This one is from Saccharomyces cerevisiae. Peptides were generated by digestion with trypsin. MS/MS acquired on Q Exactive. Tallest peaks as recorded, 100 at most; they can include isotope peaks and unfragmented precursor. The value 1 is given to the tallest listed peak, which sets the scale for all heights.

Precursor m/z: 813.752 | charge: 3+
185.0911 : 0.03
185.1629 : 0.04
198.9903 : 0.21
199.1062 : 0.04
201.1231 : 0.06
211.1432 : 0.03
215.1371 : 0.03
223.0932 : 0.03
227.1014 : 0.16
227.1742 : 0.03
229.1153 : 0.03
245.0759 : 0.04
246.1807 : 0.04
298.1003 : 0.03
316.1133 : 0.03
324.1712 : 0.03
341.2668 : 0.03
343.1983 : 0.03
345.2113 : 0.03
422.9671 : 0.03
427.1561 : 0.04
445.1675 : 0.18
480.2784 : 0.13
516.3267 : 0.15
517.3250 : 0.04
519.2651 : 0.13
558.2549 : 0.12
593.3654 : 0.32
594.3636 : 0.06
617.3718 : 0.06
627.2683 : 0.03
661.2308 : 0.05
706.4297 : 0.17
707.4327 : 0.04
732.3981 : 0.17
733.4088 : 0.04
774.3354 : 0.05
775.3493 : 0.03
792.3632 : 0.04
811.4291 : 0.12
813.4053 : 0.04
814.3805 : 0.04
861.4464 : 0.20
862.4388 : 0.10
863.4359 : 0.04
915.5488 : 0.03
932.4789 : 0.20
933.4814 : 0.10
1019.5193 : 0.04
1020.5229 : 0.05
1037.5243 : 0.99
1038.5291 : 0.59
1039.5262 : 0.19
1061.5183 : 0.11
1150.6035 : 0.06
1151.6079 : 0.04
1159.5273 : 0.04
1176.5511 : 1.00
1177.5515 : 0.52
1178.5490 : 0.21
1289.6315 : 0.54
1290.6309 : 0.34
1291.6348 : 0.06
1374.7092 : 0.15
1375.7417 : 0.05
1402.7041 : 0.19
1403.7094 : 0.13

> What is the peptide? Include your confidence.
RVFITDEAEDLIPEW[+31.9898]LSFVK (confidence 90%)

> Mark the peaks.
199.1062 [internal PE-CO], 201.1231 [internal LS], 211.1432 [internal IP], 215.1371 [internal IT], 227.1014 [internal PE], 227.1742 [internal LI], 229.1153 [internal DL], 245.0759 [internal DE], 246.1807 [y2], 298.1003 [internal DEA-H2O], 316.1133 [internal DEA], 427.1561 [internal PEW[+31.9898]-H2O], 445.1675 [internal PEW[+31.9898]], 480.2784 [y4], 516.3267 [b4], 517.3250 [b4 M+1], 519.2651 [y8(2+)], 558.2549 [internal IPEW[+31.9898]], 593.3654 [y5], 594.3636 [y5 M+1], 617.3718 [b5], 732.3981 [b6], 811.4291 [y6], 861.4464 [b7], 932.4789 [b8], 933.4814 [b8 M+1], 1019.5193 [y8-H2O], 1020.5229 [y8-H2O M+1], 1037.5243 [y8], 1038.5291 [y8 M+1], 1039.5262 [y8 M+2], 1061.5183 [b9], 1150.6035 [y9], 1151.6079 [y9 M+1], 1159.5273 [b10-NH3], 1176.5511 [b10], 1177.5515 [b10 M+1], 1178.5490 [b10 M+2], 1289.6315 [b11], 1290.6309 [b11 M+1], 1291.6348 [b11 M+2], 1374.7092 [a12], 1402.7041 [b12], 1403.7094 [b12 M+1]

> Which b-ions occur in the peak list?
b4, b5, b6, b7, b8, b9, b10, b11 and b12.

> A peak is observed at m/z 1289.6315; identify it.
Peak m/z 1289.6315 -> b11: the first 11 residues (RVFITDEAEDL), charge 1+.